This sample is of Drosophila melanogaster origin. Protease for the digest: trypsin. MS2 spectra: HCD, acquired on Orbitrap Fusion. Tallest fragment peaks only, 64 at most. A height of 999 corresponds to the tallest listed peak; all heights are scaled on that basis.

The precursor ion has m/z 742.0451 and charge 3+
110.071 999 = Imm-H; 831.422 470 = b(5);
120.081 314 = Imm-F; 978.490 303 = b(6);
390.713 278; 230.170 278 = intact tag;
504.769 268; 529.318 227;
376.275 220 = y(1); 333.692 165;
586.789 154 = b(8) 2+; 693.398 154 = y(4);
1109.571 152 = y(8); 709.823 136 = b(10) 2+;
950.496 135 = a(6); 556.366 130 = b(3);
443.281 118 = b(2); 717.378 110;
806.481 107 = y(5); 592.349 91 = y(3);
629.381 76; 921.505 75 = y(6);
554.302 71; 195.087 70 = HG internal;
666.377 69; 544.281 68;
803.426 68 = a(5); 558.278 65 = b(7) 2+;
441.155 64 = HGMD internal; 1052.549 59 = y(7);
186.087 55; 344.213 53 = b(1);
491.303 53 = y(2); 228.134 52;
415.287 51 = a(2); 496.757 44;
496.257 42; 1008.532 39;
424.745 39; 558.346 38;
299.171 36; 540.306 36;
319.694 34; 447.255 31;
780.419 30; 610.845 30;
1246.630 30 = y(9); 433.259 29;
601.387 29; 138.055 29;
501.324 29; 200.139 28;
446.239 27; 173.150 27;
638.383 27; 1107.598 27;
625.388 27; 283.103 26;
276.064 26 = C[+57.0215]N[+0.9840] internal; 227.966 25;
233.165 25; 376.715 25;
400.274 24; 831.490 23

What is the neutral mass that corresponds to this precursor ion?
2223.113 Da, obtained as 3 × (m/z − 1.00728).

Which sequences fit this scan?
#1 [+229.1629]-NVLC[+57.0215]N[+0.9840]FHGMDLTTDK[+229.1629] (confidence 0.99)

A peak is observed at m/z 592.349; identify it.
m/z 592.349 is due to y(3), that is, the last 3 residues (TDK), charge 1+.

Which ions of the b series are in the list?
b1, b2, b3, b5, b6, b7, b8 and b10.

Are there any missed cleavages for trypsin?
No.